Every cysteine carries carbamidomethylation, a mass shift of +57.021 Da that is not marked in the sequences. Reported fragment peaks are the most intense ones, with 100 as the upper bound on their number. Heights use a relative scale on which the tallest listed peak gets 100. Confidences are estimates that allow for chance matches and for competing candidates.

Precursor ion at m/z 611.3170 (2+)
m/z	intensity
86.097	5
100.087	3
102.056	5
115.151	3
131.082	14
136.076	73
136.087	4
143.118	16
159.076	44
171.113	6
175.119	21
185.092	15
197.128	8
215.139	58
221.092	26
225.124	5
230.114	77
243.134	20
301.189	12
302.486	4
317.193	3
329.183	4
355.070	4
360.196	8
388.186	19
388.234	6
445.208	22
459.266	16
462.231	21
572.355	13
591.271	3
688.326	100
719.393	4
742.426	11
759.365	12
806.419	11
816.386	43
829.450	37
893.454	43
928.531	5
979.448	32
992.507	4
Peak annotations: 175.119 = y1 +R, 317.193 = y3 +AA, 388.234 = y4 +A, 459.266 = y5 +A, 572.355 = y6 +L, 719.393 = y7 +M[+15.9949], 360.196 = y7²⁺, 806.419 = y8 +S, 893.454 = y9 +S, 992.507 = y10 +V, 159.076 = b2 +SA, 230.114 = b3 +A, 329.183 = b4 +V, 742.426 = y8-CH4SO, 829.450 = y9-CH4SO, 816.386 = b9-H2O, 131.082 = a2, 301.189 = a4, 86.097 = imm L/I
Top candidate: SAAVSSM[+15.9949]LAAAAR
Posterior probability: 0.99
Backbone bonds with an ion: 10 of 12 | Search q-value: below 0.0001 | Observed mass: 1220.619 Da | Order not shown by the fragments: S1-A2
Probable co-eluting peptide: ELYGAPEASER, charge 2, m/z 611.29; its peaks: 243.134 = b2, 462.231 = y4, 591.271 = y5, 688.326 = y6, 759.365 = y7, 979.448 = y9

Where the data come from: Sample organism: Microbacterium sp. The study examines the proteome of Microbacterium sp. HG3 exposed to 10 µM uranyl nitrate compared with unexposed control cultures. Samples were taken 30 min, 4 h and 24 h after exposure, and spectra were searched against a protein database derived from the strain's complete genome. Experimental condition: strain: HG3. The protein sample was treated with trypsin for digestion. The experiment used Q Exactive HF as its mass spectrometer.